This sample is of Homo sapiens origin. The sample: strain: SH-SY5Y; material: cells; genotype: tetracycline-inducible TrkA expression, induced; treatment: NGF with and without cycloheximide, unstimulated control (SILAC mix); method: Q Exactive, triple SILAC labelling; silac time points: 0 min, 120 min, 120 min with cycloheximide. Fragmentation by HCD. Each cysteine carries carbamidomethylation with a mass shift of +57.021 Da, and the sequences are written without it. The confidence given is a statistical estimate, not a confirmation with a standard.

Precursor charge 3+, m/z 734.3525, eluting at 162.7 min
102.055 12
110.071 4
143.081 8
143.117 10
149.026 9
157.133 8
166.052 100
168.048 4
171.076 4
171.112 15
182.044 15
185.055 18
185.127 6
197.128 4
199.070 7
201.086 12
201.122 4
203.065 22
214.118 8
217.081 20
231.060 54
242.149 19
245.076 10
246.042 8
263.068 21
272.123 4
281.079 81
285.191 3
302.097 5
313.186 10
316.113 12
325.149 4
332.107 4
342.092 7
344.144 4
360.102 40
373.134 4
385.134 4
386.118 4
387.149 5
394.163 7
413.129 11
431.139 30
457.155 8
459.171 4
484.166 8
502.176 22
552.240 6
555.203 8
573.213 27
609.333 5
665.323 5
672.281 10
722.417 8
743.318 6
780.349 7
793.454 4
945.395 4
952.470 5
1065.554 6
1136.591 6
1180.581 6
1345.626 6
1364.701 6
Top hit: DDEAAAVALSSLIHALDDLDM(ox)
Est. probability: 99%
Formula: C92H149N23O37S
Theoretical neutral mass: 2200.0205 Da
Precursor mass error: +6.9 ppm
Share of listed intensity explained: 80%
Species: Homo sapiens
Order not fixed by the main ion series: S10-I13, H14-D18
Ion assignments: 166.052 = y1, 281.079 = y2, 394.163 = y3, 945.395 = y8, 1345.626 = y12, 231.060 = b2, 360.102 = b3, 431.139 = b4, 502.176 = b5, 573.213 = b6, 672.281 = b7, 743.318 = b8, 217.081 = y2-CH4SO, 263.068 = y2-H2O, 342.092 = b3-H2O, 413.129 = b4-H2O, 484.166 = b5-H2O, 555.203 = b6-H2O, 203.065 = a2, 332.107 = a3, 143.081 = internal-AA, 143.117 = internal-AV-CO, 157.133 = internal-AL-CO, 171.112 = internal-AV, 185.127 = internal-AL, 201.086 = internal-EA, 201.122 = internal-LS, 214.118 = internal-AAA, 242.149 = internal-AAV, 245.076 = internal-DE, 272.123 = internal-EAA, 313.186 = internal-AAAV, 316.113 = internal-DEA, 344.144 = internal-LDD, 387.149 = internal-DEAA, 459.171 = internal-DDLD, 102.055 = immonium E, 110.071 = immonium H